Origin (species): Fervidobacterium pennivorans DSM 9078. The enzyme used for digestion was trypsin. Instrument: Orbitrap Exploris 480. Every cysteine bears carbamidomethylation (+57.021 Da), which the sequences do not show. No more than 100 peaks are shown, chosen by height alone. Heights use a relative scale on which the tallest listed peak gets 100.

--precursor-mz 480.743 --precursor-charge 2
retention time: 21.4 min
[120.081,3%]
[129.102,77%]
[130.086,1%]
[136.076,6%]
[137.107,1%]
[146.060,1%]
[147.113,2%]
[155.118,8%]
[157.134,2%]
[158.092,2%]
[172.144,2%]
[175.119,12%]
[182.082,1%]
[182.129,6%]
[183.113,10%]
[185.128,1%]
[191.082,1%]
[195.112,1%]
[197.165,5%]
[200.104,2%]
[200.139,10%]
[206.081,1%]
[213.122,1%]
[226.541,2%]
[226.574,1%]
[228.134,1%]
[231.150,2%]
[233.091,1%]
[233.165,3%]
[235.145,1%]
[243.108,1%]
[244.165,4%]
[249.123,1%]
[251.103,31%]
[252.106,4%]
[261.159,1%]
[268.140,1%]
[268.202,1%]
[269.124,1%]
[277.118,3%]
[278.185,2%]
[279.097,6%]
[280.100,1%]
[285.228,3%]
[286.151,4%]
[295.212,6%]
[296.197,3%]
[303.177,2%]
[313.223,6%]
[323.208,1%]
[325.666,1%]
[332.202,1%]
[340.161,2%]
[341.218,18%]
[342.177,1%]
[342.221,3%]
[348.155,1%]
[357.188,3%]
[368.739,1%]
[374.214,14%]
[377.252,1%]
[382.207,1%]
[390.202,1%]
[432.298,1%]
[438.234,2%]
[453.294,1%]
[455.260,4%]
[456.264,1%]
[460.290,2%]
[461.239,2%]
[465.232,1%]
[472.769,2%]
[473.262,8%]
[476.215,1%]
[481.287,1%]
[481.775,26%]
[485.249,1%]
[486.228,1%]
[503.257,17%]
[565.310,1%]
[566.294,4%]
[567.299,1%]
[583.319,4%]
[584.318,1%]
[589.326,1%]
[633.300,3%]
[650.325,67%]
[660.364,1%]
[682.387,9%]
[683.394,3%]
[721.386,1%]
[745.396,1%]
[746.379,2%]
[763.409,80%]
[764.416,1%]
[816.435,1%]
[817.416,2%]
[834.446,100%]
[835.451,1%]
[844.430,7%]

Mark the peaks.
y1-H2O at 129.102; y1-NH3 at 130.086; Imm-Y at 136.076; y1 at 147.113; y4²⁺ at 228.134; y2 at 244.165; a2 at 251.103; a2+i at 252.106; b2 at 279.097; b2+i at 280.100; y3-H2O at 323.208; y3 at 341.218; y3+i at 342.221; y4-NH3 at 438.234; y4 at 455.260; y4+i at 456.264; y5-NH3 at 566.294; y5-NH3+i at 567.299; y5 at 583.319; y5+i at 584.318; y6 at 682.387; y6+i at 683.394

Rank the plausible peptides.
DYVQNPPK
Chance of being right: 99%

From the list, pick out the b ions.
b2.

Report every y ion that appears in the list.
y1, y2, y3, y4, y5 and y6.

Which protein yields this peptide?
Maltose-binding periplasmic protein (Ferpe_0984, H9UC51), residues 136 to 143.

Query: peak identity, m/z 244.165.
Peak at m/z 244.165, assigned y2: the last 2 residues (PK), charge 1+.